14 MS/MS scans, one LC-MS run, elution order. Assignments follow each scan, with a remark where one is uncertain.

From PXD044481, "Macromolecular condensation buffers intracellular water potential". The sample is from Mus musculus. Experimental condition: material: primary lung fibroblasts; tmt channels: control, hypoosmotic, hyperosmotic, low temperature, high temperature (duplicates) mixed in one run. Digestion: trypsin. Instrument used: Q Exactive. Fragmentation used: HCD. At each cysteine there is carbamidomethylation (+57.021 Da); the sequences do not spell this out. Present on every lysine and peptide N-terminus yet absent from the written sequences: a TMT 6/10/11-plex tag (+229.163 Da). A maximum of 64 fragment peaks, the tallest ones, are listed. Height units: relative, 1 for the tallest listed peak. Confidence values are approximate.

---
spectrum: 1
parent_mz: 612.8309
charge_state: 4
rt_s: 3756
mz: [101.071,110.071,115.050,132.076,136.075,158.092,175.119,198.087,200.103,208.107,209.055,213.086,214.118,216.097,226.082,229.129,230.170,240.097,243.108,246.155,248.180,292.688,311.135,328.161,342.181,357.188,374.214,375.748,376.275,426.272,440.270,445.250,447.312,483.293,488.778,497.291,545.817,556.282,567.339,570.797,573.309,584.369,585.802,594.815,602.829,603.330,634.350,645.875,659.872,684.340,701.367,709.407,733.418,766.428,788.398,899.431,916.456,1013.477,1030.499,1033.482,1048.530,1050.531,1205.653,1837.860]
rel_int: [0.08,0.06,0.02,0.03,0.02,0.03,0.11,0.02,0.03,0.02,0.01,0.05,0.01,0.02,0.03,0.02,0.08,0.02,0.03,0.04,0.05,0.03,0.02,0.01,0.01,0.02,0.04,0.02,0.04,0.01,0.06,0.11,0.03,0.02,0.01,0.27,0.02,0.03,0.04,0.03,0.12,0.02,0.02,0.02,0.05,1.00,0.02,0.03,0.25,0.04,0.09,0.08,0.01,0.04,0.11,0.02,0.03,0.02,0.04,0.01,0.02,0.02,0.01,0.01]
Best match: YKENPDIVNQSQQAQAR as its M+1 isotope 0.99
Chemical formula: C99[13C]8H173N29[15N]2O34
Taxon: Mus musculus
Peaks accounted for:
  175.12 y1
  246.16 y2
  374.21 y3
  445.25 y4
  573.31 y5
  701.37 y6
  788.40 y7
  916.46 y8
  1030.50 y9
  375.75 b2++
  440.27 b3++
  497.29 b4++
  545.82 b5++
  1205.65 b6
  603.33 b6++
  659.87 b7++
  709.41 b8++
  766.43 b9++
  158.09 y1-NH3
  229.13 y2-NH3
  357.19 y3-NH3
  556.28 y5-NH3
  684.34 y6-NH3
  899.43 y8-NH3
  1013.48 y9-NH3
  488.78 b4-NH3++
  594.82 b6-NH3++
  198.09 internal QS-H2O
  200.10 internal QA
  213.09 internal PD
  214.12 internal VN
  216.10 internal QS
  243.11 internal NQ
  328.16 internal QQA
  101.07 imm Q
  136.08 imm Y
  230.17 tag ion

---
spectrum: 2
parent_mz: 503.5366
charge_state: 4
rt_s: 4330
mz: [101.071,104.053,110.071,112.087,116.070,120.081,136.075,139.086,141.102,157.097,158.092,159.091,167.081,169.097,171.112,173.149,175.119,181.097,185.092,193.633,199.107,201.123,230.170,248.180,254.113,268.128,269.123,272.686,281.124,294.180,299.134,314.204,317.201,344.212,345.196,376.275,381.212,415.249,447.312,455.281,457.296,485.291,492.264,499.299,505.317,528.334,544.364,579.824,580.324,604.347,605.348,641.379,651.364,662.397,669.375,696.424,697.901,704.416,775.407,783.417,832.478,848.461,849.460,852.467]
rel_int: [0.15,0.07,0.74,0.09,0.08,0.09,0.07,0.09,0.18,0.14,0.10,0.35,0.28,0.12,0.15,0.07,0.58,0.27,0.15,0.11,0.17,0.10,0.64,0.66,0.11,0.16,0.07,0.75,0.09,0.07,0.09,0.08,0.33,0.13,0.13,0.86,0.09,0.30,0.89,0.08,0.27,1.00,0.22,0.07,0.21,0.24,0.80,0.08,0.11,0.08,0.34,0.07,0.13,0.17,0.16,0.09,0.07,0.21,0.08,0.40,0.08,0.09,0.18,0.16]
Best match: SPAPSNPTLSPSTPAK as its M+1 isotope 0.99
Chemical formula: C83[13C]8H150N20[15N]2O28
Taxon: Mus musculus
Peaks accounted for:
  376.28 y1
  447.31 y2
  544.36 y3
  272.69 y3++
  415.25 y6++
  317.20 b1
  485.29 b3
  669.38 b5
  783.42 b6
  314.20 y4-H2O++
  605.35 y10-H2O++
  651.36 b5-H2O
  457.30 a3
  641.38 a5
  141.10 internal PA-CO
  157.10 internal PS-CO
  167.08 internal PS-H2O
  169.10 internal PA
  171.11 internal PT-CO
  181.10 internal PT-H2O
  185.09 internal PS
  199.11 internal PT
  201.12 internal LS
  281.12 internal PSN-H2O
  299.13 internal PSN
  230.17 tag ion

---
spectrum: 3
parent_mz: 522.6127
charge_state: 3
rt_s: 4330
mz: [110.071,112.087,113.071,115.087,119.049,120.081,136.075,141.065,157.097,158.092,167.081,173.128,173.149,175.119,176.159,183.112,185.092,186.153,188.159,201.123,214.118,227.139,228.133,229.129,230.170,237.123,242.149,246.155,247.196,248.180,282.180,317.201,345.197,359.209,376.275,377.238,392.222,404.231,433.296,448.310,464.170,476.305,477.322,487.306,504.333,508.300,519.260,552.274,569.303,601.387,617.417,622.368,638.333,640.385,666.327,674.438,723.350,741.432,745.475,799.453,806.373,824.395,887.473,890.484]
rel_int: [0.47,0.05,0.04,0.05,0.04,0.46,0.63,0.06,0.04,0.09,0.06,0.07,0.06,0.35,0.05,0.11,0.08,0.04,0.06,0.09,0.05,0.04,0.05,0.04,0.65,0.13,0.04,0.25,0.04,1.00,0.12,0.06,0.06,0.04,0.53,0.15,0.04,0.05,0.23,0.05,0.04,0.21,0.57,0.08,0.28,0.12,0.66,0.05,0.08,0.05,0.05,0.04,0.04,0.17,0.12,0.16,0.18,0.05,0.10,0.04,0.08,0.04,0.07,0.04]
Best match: SSDFGTTYTK as its M+1 isotope 0.99
Chemical formula: C64[13C]8H111N13[15N]2O23
Taxon: Mus musculus
Peaks accounted for:
  376.28 y1
  477.32 y2
  640.39 y3
  741.43 y4
  317.20 b1
  404.23 b2
  519.26 b3
  666.33 b4
  723.35 b5
  824.40 b6
  638.33 a4
  120.08 imm F
  136.08 imm Y
  230.17 tag ion

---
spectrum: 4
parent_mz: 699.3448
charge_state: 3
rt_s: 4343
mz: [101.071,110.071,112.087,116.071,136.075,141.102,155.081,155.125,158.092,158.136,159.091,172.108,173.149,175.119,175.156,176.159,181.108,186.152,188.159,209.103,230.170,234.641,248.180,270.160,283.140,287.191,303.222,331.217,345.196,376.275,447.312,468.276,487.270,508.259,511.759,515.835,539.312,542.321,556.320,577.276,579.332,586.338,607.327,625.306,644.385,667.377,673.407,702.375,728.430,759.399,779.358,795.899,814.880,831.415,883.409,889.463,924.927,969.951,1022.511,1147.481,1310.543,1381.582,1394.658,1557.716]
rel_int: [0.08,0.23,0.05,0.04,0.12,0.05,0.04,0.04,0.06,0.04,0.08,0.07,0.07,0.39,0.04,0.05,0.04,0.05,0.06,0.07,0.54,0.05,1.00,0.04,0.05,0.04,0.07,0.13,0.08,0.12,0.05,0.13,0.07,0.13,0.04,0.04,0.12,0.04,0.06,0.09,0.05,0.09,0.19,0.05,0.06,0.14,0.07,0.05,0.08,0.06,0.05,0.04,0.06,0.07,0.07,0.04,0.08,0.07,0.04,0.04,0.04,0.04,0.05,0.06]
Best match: THAYGWESEAAMERAR as its M+2 isotope 0.50
Peaks accounted for:
  175.12 y1
  331.22 b1
  468.28 b2
  234.64 b2++
  539.31 b3
  270.16 b3++
  702.38 b4
  759.40 b5
  924.93 b14++
  158.09 y1-NH3
  303.22 a1
  110.07 imm H
  112.09 imm R-NH3
  136.08 imm Y
  159.09 imm W
  230.17 tag ion

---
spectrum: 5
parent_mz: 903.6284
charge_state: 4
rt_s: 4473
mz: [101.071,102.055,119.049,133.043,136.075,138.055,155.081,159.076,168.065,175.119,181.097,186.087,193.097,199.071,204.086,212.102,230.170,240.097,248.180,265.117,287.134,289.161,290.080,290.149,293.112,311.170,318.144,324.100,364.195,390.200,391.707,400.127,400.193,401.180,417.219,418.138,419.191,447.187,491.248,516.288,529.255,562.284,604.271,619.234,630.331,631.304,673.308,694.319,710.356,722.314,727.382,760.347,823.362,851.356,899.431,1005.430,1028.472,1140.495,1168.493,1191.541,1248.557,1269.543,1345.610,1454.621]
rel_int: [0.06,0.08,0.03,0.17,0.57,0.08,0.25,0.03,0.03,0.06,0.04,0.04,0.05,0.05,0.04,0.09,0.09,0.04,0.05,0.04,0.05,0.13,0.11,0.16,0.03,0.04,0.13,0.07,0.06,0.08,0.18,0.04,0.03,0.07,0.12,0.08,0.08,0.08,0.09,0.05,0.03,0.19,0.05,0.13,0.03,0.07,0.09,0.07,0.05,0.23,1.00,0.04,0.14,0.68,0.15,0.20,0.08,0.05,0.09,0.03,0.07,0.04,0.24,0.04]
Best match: CTACEPGYTGQYCEQCAPGYEGDPNVQGGR as its M+1 isotope 0.98
Chemical formula: C145[13C]4H221N42[15N]O54S4
Taxon: Mus musculus
Peaks accounted for:
  175.12 y1
  289.16 y3
  417.22 y4
  516.29 y5
  630.33 y6
  727.38 y7
  364.20 y7++
  899.43 y9
  1028.47 y10
  1191.54 y11
  1248.56 y12
  1345.61 y13
  673.31 y13++
  390.20 b1
  491.25 b2
  562.28 b3
  722.31 b4
  851.36 b5
  1005.43 b7
  1168.49 b8
  1269.54 b9
  1454.62 b11
  400.19 y4-NH3
  710.36 y7-NH3
  694.32 a4
  823.36 a5
  1140.50 a8
  155.08 internal PG
  159.08 internal TG
  186.09 internal GQ
  212.10 internal PN
  265.12 internal YT
  287.13 internal TGQ
  290.08 internal CE
  293.11 internal YE
  311.17 internal PNV
  318.14 internal PGY
  324.10 internal YC
  400.13 internal CEQ-H2O
  418.14 internal CEQ
  419.19 internal PGYT
  447.19 internal EPGY
  604.27 internal PGYTGQ
  619.23 internal PGYEGD
  101.07 imm Q
  102.06 imm E
  133.04 imm C(cam)
  136.08 imm Y
  230.17 tag ion

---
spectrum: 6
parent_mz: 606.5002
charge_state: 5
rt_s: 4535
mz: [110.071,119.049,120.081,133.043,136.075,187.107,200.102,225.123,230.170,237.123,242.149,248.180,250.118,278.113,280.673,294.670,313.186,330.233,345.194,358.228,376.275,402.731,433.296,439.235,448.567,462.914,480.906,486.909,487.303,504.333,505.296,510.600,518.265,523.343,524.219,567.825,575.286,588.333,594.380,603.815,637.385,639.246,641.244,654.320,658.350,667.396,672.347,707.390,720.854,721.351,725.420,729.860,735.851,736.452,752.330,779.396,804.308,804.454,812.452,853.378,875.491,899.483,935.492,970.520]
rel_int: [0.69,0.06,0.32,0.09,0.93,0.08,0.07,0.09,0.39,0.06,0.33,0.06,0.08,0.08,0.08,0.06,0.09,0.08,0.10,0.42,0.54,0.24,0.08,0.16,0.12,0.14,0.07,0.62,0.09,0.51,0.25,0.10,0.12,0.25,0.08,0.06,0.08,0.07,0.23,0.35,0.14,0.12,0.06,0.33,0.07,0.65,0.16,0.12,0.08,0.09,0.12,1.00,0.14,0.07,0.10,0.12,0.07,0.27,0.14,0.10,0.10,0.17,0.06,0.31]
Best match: QFTTLDRDHDVYTGNCAHYQK as its M+1 isotope 0.99
Chemical formula: C126[13C]8H201N35[15N]2O41S
Taxon: Mus musculus
Peaks accounted for:
  376.28 y1
  504.33 y2
  667.40 y3
  804.45 y4
  402.73 y4++
  875.49 y5
  518.27 y6++
  575.29 y7++
  654.32 y9++
  735.85 y10++
  358.23 b1
  505.30 b2
  707.39 b4
  603.82 b8++
  672.35 b9++
  448.57 b9+++
  729.86 b10++
  486.91 b10+++
  779.40 b11++
  487.30 y2-NH3
  588.33 b3-H2O
  720.85 b10-H2O++
  721.35 b10-NH3++
  330.23 a1
  524.22 internal DRDH
  110.07 imm H
  120.08 imm F
  133.04 imm C(cam)
  136.08 imm Y
  230.17 tag ion

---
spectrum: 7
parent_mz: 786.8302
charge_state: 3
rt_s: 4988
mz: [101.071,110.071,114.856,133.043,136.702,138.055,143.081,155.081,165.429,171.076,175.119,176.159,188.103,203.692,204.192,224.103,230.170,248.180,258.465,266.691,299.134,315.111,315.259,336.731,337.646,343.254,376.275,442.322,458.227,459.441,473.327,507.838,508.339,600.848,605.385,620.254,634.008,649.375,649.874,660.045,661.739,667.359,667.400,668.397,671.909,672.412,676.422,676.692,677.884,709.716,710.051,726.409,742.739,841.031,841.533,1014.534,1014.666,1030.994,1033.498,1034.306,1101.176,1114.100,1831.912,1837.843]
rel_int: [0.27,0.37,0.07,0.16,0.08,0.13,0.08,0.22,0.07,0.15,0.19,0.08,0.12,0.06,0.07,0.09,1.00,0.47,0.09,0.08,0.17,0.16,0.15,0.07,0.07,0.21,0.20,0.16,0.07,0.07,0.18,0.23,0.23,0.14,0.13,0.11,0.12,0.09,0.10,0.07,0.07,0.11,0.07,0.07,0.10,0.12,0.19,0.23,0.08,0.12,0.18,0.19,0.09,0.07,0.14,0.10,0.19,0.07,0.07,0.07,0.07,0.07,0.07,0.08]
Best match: IVYAPPKDPSKPK as its M+2 isotope 0.99
Chemical formula: C100[13C]16H190N20[15N]4O26
Taxon: Mus musculus
Peaks accounted for:
  376.28 y1
  473.33 y2
  1014.67 y5
  507.84 y5++
  841.03 y9++
  343.25 b1
  442.32 b2
  605.39 b3
  676.42 b4
  671.91 b8++
  315.26 a1
  230.17 tag ion
  508.34 y5++ isotope
  672.41 b8++ isotope
  841.53 y9++ isotope

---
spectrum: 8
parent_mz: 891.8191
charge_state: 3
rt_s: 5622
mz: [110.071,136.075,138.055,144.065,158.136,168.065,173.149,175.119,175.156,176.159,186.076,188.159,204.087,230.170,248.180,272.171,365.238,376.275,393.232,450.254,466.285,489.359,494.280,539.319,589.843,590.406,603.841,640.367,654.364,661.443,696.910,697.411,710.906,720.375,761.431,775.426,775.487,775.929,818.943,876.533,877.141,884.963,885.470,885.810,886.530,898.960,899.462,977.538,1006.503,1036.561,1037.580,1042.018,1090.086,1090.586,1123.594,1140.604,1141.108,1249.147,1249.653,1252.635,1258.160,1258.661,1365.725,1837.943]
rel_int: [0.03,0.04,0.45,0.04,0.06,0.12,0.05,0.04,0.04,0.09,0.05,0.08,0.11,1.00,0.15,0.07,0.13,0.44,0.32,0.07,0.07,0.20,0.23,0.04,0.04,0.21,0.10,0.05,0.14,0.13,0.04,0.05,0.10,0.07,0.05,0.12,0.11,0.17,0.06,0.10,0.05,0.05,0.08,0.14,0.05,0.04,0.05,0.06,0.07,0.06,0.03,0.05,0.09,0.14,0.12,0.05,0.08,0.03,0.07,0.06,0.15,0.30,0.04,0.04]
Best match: YTPEKETLESCTNATLK as its M+1 isotope 0.99
Chemical formula: C108[13C]12H197N24[15N]3O38S
Taxon: Mus musculus
Peaks accounted for:
  376.28 y1
  489.36 y2
  590.41 y3
  661.44 y4
  775.49 y5
  876.53 y6
  1036.56 y7
  1123.59 y8
  1252.64 y9
  1365.73 y10
  1090.09 y15++
  1140.60 y16++
  393.23 b1
  494.28 b2
  720.38 b4
  539.32 b5++
  603.84 b6++
  654.36 b7++
  710.91 b8++
  775.43 b9++
  818.94 b10++
  898.96 b11++
  1006.50 b13++
  1042.02 b14++
  365.24 a1
  466.29 a2
  885.81 precursor-NH3+++
  136.08 imm Y
  230.17 tag ion
  775.93 b9++ isotope
  899.46 b11++ isotope
  1090.59 y15++ isotope
  1141.11 y16++ isotope

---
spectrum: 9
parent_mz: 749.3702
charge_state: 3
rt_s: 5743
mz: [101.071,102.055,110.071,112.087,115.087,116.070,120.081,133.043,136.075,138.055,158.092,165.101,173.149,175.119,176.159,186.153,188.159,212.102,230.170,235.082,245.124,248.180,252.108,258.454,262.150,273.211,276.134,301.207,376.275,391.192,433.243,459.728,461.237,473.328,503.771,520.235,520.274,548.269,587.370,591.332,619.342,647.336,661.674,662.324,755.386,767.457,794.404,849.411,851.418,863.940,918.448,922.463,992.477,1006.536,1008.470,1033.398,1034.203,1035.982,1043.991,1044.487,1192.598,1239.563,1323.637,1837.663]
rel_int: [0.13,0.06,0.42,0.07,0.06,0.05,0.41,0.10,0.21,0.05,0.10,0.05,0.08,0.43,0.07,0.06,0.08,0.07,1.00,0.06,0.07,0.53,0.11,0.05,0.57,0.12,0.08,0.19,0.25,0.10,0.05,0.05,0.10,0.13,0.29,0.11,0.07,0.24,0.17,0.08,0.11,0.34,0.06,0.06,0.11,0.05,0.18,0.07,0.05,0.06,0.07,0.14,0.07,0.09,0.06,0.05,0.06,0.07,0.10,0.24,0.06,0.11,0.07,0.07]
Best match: ACSVFQMADKEEESR as its M+1 isotope 0.99
Chemical formula: C88[13C]8H155N23[15N]2O32S2
Taxon: Mus musculus
Peaks accounted for:
  175.12 y1
  262.15 y2
  391.19 y3
  520.24 y4
  1006.54 y6
  503.77 y6++
  1192.60 y8
  1323.64 y9
  662.32 y9++
  301.21 b1
  461.24 b2
  548.27 b3
  647.34 b4
  794.40 b5
  922.46 b6
  1239.56 b9
  992.48 b13++
  158.09 y1-NH3
  245.12 y2-NH3
  252.11 y4-NH3++
  273.21 a1
  433.24 a2
  520.27 a3
  619.34 a4
  276.13 internal FQ
  101.07 imm Q
  102.06 imm E
  112.09 imm R-NH3
  120.08 imm F
  133.04 imm C(cam)
  230.17 tag ion

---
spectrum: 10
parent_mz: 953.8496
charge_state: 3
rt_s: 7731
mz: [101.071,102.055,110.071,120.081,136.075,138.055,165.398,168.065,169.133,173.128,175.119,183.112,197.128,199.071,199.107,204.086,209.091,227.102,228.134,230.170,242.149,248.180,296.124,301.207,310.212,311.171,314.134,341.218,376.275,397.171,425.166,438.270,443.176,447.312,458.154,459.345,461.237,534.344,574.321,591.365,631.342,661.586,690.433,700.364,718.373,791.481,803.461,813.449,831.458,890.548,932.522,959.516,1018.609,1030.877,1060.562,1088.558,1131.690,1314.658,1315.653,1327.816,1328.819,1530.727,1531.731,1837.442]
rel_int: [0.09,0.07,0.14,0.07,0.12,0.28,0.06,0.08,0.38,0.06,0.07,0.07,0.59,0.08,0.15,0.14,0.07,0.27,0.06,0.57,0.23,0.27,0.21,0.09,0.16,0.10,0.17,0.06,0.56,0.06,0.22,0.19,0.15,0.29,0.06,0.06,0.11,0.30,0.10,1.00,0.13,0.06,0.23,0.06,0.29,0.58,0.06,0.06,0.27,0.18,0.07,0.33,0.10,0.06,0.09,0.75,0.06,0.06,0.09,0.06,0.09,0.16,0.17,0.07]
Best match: ACLGSLQEPESEPVIQVTVGSAK as its M+2 isotope 0.99
Chemical formula: C118[13C]8H211N29[15N]2O41S
Taxon: Mus musculus
Peaks accounted for:
  376.28 y1
  447.31 y2
  534.34 y3
  591.37 y4
  690.43 y5
  791.48 y6
  890.55 y7
  1018.61 y8
  1131.69 y9
  1327.82 y11
  301.21 b1
  461.24 b2
  574.32 b3
  631.34 b4
  718.37 b5
  831.46 b6
  959.52 b7
  1088.56 b8
  1314.66 b10
  1530.73 b12
  700.36 b5-H2O
  813.45 b6-H2O
  803.46 a6
  1060.56 a8
  169.13 internal PV-CO
  197.13 internal PV
  199.11 internal EP-CO
  209.09 internal EP-H2O
  227.10 internal EP
  228.13 internal QV
  242.15 internal LQ
  296.12 internal PES-H2O
  310.21 internal PVI
  314.13 internal PES
  341.22 internal VIQ
  438.27 internal PVIQ
  443.18 internal EPES
  101.07 imm Q
  102.06 imm E
  230.17 tag ion
  1315.65 b10 isotope
  1328.82 y11 isotope
  1531.73 b12 isotope

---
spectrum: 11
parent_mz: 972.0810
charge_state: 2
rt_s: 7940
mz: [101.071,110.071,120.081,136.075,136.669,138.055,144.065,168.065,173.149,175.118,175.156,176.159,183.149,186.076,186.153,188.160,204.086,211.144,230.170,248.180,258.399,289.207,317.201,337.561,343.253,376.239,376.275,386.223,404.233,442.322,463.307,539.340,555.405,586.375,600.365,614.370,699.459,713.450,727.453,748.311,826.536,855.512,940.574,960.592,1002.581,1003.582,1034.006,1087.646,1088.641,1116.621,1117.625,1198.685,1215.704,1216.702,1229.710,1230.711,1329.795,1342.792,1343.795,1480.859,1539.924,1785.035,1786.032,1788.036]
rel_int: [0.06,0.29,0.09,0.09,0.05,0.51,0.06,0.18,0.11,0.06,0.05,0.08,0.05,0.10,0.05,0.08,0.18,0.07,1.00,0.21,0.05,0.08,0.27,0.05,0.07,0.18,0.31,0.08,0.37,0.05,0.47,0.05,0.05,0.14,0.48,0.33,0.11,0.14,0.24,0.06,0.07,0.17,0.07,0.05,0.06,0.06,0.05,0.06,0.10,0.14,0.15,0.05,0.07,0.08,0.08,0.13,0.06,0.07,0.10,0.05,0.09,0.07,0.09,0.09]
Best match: SSPLIQFNLLHSK as its M+1 isotope 0.99
Chemical formula: C84[13C]8H150N20[15N]2O23
Taxon: Mus musculus
Peaks accounted for:
  376.28 y1
  463.31 y2
  600.37 y3
  713.45 y4
  826.54 y5
  940.57 y6
  1087.65 y7
  1215.70 y8
  317.20 b1
  404.23 b2
  614.37 b4
  727.45 b5
  855.51 b6
  1002.58 b7
  1116.62 b8
  1229.71 b9
  1342.79 b10
  1198.69 y8-NH3
  386.22 b2-H2O
  289.21 a1
  376.24 a2
  586.38 a4
  699.46 a5
  183.15 internal PL-CO
  211.14 internal PL
  101.07 imm Q
  110.07 imm H
  120.08 imm F
  230.17 tag ion
  1003.58 b7 isotope
  1088.64 y7 isotope
  1117.63 b8 isotope
  1216.70 y8 isotope
  1230.71 b9 isotope
  1343.80 b10 isotope

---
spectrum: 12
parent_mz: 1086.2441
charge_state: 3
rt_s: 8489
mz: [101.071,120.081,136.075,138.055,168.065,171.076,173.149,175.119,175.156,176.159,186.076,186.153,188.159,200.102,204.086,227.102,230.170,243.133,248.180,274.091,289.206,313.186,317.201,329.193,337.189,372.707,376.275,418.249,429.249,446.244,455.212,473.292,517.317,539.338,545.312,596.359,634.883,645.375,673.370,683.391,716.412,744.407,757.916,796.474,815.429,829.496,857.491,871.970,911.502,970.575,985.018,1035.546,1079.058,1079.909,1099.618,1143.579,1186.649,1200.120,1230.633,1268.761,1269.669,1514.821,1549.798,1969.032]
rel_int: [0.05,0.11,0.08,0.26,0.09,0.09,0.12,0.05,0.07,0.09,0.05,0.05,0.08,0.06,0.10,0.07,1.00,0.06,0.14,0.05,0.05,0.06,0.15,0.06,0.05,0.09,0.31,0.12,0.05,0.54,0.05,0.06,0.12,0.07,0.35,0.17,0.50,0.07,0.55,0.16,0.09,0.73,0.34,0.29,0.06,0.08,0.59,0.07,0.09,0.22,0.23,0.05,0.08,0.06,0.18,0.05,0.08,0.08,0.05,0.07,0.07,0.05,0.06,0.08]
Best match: SEVQAIIESTPELDMDKDLSGYK as its M+1 isotope 0.99
Chemical formula: C134[13C]12H238N29[15N]3O48S
Taxon: Mus musculus
Peaks accounted for:
  376.28 y1
  539.34 y2
  596.36 y3
  683.39 y4
  796.47 y5
  911.50 y6
  1268.76 y7
  634.88 y7++
  1514.82 y9
  757.92 y9++
  815.43 y10++
  871.97 y11++
  1969.03 y13
  985.02 y13++
  1035.55 y14++
  1079.06 y15++
  1143.58 y16++
  1200.12 y17++
  317.20 b1
  446.24 b2
  545.31 b3
  673.37 b4
  744.41 b5
  857.49 b6
  970.58 b7
  1099.62 b8
  1186.65 b9
  1230.63 b18++
  289.21 a1
  418.25 a2
  517.32 a3
  645.38 a4
  716.41 a5
  829.50 a6
  1079.91 precursor-H2O+++
  200.10 internal QA
  227.10 internal PE
  243.13 internal IE
  313.19 internal QAI
  455.21 internal PELD
  473.29 internal DK
  101.07 imm Q
  136.08 imm Y
  230.17 tag ion

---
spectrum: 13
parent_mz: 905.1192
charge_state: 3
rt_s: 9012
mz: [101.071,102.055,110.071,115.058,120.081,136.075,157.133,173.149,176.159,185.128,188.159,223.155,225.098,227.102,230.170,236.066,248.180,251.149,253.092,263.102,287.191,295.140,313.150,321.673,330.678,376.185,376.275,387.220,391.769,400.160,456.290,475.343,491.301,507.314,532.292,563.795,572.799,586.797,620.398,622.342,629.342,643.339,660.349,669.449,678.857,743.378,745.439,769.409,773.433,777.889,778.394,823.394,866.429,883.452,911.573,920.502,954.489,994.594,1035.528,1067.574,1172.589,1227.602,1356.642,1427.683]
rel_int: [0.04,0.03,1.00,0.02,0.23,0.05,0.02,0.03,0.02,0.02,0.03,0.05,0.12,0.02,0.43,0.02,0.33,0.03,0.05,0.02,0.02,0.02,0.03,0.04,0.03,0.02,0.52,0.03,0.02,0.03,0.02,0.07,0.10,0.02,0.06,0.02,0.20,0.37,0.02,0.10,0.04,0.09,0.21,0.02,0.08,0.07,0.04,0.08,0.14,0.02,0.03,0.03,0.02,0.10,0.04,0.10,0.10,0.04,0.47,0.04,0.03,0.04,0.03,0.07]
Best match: GSGTQLFDHIAECLANFMDK as its M+1 isotope 0.99
Chemical formula: C113[13C]8H188N28[15N]2O36S2
Taxon: Mus musculus
Peaks accounted for:
  376.28 y1
  491.30 y2
  622.34 y3
  769.41 y4
  883.45 y5
  954.49 y6
  1067.57 y7
  1227.60 y8
  1356.64 y9
  1427.68 y10
  287.19 b1
  532.29 b4
  660.35 b5
  773.43 b6
  920.50 b7
  1035.53 b8
  1172.59 b9
  586.80 b9++
  643.34 b10++
  678.86 b11++
  743.38 b12++
  823.39 b13++
  866.43 y5-NH3
  745.44 a6
  157.13 internal IA-CO
  185.13 internal IA
  223.16 internal HI-CO
  225.10 internal DH-CO
  251.15 internal HI
  253.09 internal DH
  263.10 internal FD
  376.19 internal LFD
  400.16 internal FDH
  101.07 imm Q
  102.06 imm E
  110.07 imm H
  120.08 imm F
  230.17 tag ion

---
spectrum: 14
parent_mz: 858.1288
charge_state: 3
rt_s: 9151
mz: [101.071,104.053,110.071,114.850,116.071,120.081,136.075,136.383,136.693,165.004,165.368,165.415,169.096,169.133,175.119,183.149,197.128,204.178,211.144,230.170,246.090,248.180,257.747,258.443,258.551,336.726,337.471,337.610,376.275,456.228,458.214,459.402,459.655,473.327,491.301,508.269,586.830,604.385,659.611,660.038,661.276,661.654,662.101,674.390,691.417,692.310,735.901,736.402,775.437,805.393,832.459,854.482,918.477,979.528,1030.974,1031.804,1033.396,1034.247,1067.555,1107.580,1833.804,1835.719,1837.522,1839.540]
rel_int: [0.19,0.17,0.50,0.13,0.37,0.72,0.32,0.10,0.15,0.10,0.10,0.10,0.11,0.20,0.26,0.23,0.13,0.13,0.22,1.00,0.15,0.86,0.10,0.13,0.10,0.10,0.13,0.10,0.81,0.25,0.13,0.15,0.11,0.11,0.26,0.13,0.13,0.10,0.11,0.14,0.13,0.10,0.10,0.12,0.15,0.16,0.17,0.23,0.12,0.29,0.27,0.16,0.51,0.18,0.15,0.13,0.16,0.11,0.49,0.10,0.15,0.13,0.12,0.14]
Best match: DMESLLPLMNMVIYSIDK as its M+2 isotope 0.90
Chemical formula: C109[13C]8H194N22[15N]2O33S3
Taxon: Mus musculus
Peaks accounted for:
  376.28 y1
  491.30 y2
  604.39 y3
  691.42 y4
  854.48 y5
  692.31 b4
  805.39 b5
  918.48 b6
  674.39 y4-NH3
  456.23 internal PLMN
  104.05 imm M
  136.08 imm Y
  230.17 tag ion